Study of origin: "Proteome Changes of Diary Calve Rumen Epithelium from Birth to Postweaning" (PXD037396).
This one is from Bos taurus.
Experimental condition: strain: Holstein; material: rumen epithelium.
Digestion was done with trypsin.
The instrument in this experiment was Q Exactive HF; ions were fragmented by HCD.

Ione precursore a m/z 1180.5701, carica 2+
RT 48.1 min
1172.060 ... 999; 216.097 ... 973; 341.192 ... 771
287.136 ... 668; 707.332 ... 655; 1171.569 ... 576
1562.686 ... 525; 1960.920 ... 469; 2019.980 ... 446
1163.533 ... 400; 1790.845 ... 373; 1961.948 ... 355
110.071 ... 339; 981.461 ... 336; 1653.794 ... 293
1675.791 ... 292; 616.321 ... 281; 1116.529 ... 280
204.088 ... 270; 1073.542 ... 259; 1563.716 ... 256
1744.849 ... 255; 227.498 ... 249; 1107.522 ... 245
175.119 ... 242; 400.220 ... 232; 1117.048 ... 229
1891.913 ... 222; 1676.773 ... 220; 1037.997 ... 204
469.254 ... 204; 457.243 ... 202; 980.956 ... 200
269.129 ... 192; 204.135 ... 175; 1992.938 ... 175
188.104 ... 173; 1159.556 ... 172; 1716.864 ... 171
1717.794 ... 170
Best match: NTAIGIDLGTTYSC[Carbamidomethyl]VGVFQHGK + a sodium ion in place of a proton (+21.982 Da) (site open)
Match confidence: very likely, 90%
Protein match: Heat shock 70 kDa protein 1B (HSPA1B, Q27965); Position in protein: 4-25; Observed mass: 2359.126 Da
Interpreted peaks: y2 204.135, y3 341.192, y4 469.254, y5 616.321, y15 1653.794, y16 1790.845, y18 1960.920, y18^2 980.956, b2 216.097, b3 287.136, b4 400.220, b5 457.243, b7 707.332, b17 1744.849, b18 1891.913, b19 2019.980, b21^2 1107.522, b3-H2O 269.129, a2 188.104, precursor-H2O^2 1171.569, precursor-NH3^2 1172.060, imm H 110.071, y18^2 isotope 981.461